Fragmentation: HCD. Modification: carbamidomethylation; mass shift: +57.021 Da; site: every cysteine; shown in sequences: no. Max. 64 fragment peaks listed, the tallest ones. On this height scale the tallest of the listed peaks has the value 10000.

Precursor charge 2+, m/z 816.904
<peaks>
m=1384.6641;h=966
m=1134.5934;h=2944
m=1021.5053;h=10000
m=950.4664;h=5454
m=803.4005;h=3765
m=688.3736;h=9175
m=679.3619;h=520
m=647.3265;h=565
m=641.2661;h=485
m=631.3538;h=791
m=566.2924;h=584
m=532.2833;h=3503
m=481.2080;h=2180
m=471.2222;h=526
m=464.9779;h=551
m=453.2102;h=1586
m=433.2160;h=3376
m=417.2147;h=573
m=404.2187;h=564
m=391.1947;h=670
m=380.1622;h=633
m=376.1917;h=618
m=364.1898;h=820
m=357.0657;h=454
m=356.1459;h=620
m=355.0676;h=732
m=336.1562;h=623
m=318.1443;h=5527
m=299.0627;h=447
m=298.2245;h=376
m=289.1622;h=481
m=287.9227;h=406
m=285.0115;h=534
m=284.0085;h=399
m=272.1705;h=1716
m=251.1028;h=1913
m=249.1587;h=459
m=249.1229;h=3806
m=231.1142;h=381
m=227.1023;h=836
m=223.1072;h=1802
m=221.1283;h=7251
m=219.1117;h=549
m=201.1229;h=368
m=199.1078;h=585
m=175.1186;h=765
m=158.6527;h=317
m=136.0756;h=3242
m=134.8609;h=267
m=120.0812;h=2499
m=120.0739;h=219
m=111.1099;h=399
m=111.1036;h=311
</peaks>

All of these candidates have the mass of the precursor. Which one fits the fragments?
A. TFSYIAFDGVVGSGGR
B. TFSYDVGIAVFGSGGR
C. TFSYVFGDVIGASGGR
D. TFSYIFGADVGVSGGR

Answer: A
Matched b and y ions: 13 for A, 9 for B, 7 for C and 10 for D.

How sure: 99%
Annotation: 175.12 is y1; 289.16 is y3; 376.19 is y4; 433.22 is y5; 532.28 is y6; 631.35 is y7; 688.37 is y8; 803.40 is y9; 950.47 is y10; 1021.51 is y11; 1134.59 is y12; 249.12 is b2; 336.16 is b3; 231.11 is b2-H2O; 318.14 is b3-H2O; 481.21 is b4-H2O; 221.13 is a2; 219.11 is AF internal; 223.11 is SY-CO internal; 251.10 is SY internal; 120.08 is imm F; 136.08 is imm Y